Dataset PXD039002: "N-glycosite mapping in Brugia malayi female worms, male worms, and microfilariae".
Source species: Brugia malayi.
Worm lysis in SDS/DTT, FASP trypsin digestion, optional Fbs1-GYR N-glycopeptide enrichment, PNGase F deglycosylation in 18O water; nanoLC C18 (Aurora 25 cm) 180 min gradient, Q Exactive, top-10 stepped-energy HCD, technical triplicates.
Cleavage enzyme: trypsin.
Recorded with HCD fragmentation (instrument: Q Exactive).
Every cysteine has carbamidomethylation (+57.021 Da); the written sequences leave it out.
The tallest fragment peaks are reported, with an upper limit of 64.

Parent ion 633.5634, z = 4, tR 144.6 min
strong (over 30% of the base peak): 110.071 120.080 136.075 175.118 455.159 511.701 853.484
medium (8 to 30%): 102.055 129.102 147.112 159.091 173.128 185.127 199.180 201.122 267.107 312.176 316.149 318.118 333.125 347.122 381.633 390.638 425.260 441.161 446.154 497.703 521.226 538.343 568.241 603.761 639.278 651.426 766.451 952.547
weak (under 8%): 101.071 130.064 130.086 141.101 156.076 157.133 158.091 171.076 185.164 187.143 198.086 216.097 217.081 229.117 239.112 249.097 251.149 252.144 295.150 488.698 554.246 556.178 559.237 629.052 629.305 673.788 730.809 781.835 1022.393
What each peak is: 102.055 (immonium E), 110.071 (immonium H), 157.133 (internal LA-CO), 158.091 (y1-NH3), 173.128 (internal TV-CO), 175.118 (y1), 185.127 (internal LA), 198.086 (internal NT-H2O), 201.122 (internal TV), 216.097 (internal NT), 217.081 (internal SE), 229.117 (internal DL), 239.112 (a2), 249.097 (b2-H2O), 251.149 (internal IH), 267.107 (b2), 295.150 (y2-NH3), 312.176 (y2), 316.149 (internal SDL), 347.122 (b5++), 381.633 (b6-H2O++), 390.638 (b6++), 425.260 (y3), 446.154 (b7-H2O++), 455.159 (b7++), 511.701 (b8++), 538.343 (y4), 556.178 (b4), 559.237 (b9-H2O++), 568.241 (b9++), 603.761 (b10++), 629.052 (precursor-H2O++++), 629.305 (precursor-NH3++++), 639.278 (b11++), 651.426 (y5), 673.788 (b12-H2O++), 730.809 (b13-H2O++), 766.451 (y6), 853.484 (y7), 952.547 (y8), 1022.393 (b8)
Putative peptide: HECEHSEILAASNTVSDLLIHR
Probability: 99%
Modifications: only the fixed ones
Share of listed intensity explained: 71%
Backbone bonds with an ion: 17 of 21
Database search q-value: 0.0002
Order not shown by the fragments: H1-E2, C3-E4, S12-T14